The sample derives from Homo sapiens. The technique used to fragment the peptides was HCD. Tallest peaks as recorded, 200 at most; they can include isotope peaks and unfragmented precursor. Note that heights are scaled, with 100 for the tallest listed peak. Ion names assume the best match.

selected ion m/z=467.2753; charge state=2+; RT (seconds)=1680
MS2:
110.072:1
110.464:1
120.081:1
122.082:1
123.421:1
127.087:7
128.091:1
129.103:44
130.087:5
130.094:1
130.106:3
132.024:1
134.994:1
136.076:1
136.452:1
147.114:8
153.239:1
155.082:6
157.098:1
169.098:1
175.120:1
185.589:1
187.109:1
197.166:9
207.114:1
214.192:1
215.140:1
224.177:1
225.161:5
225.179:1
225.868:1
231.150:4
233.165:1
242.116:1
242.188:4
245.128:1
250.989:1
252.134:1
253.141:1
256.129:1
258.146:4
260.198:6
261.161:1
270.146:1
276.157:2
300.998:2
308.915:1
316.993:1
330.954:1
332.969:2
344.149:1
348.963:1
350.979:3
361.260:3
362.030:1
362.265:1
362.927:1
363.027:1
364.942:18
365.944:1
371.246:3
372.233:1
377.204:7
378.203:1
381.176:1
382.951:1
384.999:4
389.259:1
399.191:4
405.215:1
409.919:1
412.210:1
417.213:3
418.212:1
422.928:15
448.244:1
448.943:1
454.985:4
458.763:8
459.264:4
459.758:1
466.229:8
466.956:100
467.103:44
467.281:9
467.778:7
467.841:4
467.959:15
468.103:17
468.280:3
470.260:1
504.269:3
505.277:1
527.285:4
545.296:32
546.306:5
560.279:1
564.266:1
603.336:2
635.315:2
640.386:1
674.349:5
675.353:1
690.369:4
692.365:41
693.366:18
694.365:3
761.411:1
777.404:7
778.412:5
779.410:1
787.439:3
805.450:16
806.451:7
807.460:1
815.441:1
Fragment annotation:
147.114  y1
276.157  y2
377.204  y3
448.244  y4
545.296  y5
692.365  y6
805.450  y7
242.188  b2
389.259  b3
787.439  b7
129.103  y1-H2O
130.087  y1-NH3
258.146  y2-H2O
527.285  y5-H2O
674.349  y6-H2O
224.177  b2-H2O
225.161  b2-NH3
371.246  b3-H2O
372.233  b3-NH3
640.386  b6-H2O
214.192  a2
361.260  a3
458.763  prec-NH3²⁺
169.098  internal PA
233.165  internal IF-CO
245.128  internal FP
252.134  internal PAT-H2O
261.161  internal IF
270.146  internal PAT
399.191  internal PATE
417.213  internal FPAT
120.081  immonium F
130.106  y1-H2O isotope
225.179  b2-H2O isotope
362.265  a3 isotope
418.212  internal FPAT isotope
459.264  prec-NH3²⁺ isotope
675.353  y6-H2O isotope
693.366  y6 isotope
694.365  y6 2nd isotope
806.451  y7 isotope
807.460  y7 2nd isotope
Peptide candidates:
  KIFPATEK, probability 99%
Chemical formula: C44H72N10O12
Calculated mass: 932.5331 Da
Mass error: +3.1 ppm
Matched intensity: 42%
Cleavages seen: 7 of 7
Protein: Calcium-binding and coiled-coil domain-containing protein 2 (CALCOCO2, Q13137)
Protein positions: 427-434
Precursor neutral mass: 932.536 Da
Stretches of unproven order: none